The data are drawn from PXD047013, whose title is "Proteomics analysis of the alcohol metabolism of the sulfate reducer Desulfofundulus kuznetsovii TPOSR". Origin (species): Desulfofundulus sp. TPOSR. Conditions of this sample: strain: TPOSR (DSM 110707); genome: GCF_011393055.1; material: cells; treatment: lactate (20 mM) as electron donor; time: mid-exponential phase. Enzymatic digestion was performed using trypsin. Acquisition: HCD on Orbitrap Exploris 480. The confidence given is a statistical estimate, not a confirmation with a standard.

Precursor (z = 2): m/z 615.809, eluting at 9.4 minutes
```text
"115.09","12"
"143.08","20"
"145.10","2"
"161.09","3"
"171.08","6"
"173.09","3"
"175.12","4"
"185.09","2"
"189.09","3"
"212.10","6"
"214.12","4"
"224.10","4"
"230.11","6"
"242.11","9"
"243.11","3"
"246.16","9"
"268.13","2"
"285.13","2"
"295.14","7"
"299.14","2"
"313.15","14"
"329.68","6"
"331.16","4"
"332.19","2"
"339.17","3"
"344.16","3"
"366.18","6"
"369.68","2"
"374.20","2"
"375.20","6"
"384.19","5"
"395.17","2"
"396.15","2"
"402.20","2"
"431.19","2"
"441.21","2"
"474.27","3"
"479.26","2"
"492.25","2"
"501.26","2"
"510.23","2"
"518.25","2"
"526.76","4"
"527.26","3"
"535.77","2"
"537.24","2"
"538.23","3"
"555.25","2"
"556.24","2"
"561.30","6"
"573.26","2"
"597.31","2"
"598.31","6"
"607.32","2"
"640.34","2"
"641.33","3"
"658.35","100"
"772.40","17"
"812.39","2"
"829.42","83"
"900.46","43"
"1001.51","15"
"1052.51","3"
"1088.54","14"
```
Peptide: none found
Precursor neutral mass: 1229.603 Da